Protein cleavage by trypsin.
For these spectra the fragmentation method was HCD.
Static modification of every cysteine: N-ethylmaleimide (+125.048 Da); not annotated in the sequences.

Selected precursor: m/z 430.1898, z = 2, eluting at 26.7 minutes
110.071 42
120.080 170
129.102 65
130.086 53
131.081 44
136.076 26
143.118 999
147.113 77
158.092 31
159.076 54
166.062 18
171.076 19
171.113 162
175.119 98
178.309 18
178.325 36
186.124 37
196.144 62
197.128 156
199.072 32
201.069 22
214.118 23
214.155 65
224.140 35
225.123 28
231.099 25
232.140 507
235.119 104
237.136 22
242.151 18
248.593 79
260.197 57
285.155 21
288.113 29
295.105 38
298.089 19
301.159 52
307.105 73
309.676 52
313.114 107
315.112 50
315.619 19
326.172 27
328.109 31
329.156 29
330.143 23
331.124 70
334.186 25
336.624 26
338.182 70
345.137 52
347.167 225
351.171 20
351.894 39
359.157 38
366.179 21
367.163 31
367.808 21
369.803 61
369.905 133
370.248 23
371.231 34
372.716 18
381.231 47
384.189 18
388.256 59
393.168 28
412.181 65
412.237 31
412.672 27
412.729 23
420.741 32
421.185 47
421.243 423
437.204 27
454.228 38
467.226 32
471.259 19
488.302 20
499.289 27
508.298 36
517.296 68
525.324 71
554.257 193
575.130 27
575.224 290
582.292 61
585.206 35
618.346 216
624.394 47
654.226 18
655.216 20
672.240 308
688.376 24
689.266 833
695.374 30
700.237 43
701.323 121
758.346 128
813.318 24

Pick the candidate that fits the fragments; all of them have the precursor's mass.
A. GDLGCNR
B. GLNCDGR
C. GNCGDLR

It is B, GLNCDGR. Matches among the b and y ions: 1 for A, 9 for B and 1 for C.

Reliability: 95%
Ion assignments: 143.118 = a2 | 689.266 = y5 | 232.140 = y2 | 672.240 = y5-NH3 | 575.224 = y4 | 347.167 = y3 | 171.113 = b2 | 175.119 = y1 | 345.137 = y5 2+ | 421.185 = precursor-H2O 2+ | 158.092 = y1-NH3 | 288.113 = y4 2+ | 329.156 = y3-H2O | 393.168 = y6-NH3 2+ | 336.624 = y5-NH3 2+ | 330.143 = y3-NH3 | 285.155 = b3